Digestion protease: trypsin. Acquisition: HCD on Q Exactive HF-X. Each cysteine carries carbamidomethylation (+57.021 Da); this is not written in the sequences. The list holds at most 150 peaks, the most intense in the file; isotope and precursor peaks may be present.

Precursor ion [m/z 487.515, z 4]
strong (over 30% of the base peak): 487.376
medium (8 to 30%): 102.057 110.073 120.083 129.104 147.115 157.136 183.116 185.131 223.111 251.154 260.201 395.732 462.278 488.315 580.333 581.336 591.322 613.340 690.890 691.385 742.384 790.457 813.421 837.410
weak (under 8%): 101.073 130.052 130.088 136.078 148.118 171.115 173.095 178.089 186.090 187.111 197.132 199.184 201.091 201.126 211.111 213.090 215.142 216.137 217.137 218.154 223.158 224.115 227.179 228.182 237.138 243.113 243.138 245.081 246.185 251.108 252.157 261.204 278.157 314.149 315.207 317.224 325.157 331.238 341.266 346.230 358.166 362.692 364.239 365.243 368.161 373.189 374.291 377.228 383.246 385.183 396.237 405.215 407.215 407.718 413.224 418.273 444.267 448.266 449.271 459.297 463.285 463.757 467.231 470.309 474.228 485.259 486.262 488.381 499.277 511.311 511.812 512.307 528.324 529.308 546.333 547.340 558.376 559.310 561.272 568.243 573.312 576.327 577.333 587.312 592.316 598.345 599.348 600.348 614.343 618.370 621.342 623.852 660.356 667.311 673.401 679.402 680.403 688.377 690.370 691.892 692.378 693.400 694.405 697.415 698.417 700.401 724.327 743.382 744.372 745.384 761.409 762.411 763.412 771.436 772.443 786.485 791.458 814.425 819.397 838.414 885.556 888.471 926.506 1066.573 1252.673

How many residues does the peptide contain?
It contains 17 residues.

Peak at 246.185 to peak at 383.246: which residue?
Taking the difference yields 137.061, in agreement with histidine (H), residue mass 137.059.

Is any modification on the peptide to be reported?
Nope.

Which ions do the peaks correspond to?
147.115 y1 +K
246.185 y2 +V
383.246 y3 +H
613.340 y5 +TE
742.384 y6 +E
813.421 y7 +A
407.215 y7^2+
926.506 y8 +I
463.757 y8^2+
499.277 y9^2+ +A
251.108 b2 +SY
724.327 b6
837.410 b7 +L
129.104 y1-18
130.088 y1-17
362.692 y6-18^2+
819.397 b7-18
223.111 a2
358.166 internal EDL
368.161 internal TEH
467.231 internal TEHV
474.228 internal TKED
486.262 internal KEDL
102.057 imm E
110.073 imm H
136.078 imm Y
148.118 y1 isotope
224.115 a2 isotope
407.718 y7^2+ isotope
614.343 y5 isotope
743.382 y6 isotope
814.425 y7 isotope
838.414 b7 isotope

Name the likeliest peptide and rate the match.
SYTKEDLLAIAETEHVK
Reliability: 99%
Other candidates: none close